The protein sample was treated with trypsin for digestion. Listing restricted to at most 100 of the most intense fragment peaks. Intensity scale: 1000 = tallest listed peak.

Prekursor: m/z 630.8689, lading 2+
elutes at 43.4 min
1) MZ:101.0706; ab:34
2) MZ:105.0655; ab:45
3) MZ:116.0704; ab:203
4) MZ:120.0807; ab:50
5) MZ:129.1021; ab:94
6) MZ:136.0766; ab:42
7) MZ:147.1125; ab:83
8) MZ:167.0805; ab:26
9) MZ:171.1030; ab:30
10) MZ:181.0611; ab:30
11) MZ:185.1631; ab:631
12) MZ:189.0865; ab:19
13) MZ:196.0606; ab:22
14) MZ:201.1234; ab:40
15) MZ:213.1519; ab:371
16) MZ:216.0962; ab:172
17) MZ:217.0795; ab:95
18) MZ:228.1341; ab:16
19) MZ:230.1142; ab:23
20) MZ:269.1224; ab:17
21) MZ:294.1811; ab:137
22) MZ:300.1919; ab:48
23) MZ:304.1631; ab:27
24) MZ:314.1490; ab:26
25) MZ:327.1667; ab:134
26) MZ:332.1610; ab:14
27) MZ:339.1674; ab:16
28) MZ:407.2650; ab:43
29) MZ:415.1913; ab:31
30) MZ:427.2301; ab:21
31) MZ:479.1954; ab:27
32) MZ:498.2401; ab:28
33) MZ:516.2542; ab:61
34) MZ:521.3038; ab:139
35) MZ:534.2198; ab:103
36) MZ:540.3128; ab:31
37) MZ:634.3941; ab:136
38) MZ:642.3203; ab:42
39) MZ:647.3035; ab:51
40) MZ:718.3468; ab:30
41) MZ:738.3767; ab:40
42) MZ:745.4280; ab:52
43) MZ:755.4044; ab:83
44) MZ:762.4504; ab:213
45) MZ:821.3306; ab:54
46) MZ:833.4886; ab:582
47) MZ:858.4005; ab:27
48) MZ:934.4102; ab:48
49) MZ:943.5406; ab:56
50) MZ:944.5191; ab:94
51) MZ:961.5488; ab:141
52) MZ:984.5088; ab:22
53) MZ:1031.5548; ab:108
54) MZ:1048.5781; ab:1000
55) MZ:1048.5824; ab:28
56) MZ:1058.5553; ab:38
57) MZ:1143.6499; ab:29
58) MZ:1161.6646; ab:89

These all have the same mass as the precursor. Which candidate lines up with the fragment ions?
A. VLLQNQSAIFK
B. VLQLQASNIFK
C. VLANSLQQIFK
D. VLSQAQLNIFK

Choice D, VLSQAQLNIFK. How many b and y ions match? 5 for A, 6 for B, 5 for C and 11 for D.

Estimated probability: 99%
Interpreted peaks: imm. Q (101.0706), imm. F (120.0807), y1-H2O (129.1021), y1 (147.1125), a2 (185.1631), internal LS (201.1234), internal SQ (216.0962), internal LN (228.1341), y2 (294.1811), b3 (300.1919), y3 (407.2650), internal SQAQ (415.1913), internal AQLN (427.2301), y4 (521.3038), y5 (634.3941), y6-NH3 (745.4280), y6 (762.4504), y7 (833.4886), y8-NH3 (944.5191), y8 (961.5488), y9-NH3 (1031.5548), y9 (1048.5781), y10-H2O (1143.6499), y10 (1161.6646)